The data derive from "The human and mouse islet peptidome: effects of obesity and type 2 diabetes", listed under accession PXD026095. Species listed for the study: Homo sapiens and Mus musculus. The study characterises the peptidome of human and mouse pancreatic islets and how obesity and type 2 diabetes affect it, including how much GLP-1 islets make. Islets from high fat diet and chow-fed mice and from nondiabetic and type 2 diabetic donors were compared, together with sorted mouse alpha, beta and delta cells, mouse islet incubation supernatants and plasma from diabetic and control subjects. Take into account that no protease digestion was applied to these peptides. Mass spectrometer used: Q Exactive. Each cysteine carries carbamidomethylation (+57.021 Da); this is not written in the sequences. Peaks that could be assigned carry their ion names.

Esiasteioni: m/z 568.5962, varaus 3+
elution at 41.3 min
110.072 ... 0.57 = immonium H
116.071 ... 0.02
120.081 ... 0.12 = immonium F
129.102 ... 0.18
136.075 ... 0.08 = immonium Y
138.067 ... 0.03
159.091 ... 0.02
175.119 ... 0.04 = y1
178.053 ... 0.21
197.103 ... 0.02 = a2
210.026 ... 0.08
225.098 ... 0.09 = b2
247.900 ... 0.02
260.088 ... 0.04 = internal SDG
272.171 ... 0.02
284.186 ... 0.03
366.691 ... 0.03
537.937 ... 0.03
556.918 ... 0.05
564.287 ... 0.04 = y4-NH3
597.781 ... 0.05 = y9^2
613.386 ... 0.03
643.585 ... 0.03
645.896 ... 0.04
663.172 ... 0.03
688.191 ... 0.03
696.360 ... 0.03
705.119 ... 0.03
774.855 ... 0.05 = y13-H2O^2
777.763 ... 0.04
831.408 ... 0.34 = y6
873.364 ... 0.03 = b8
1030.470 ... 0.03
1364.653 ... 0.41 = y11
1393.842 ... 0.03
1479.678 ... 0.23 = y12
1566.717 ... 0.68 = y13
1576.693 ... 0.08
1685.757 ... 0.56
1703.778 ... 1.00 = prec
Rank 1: HSDGIFTDSYSRYR [fairly high, 90%]
Formula: C74H106N22O25
Precursor mass error: -1.9 ppm
Bond coverage: 6 of 13
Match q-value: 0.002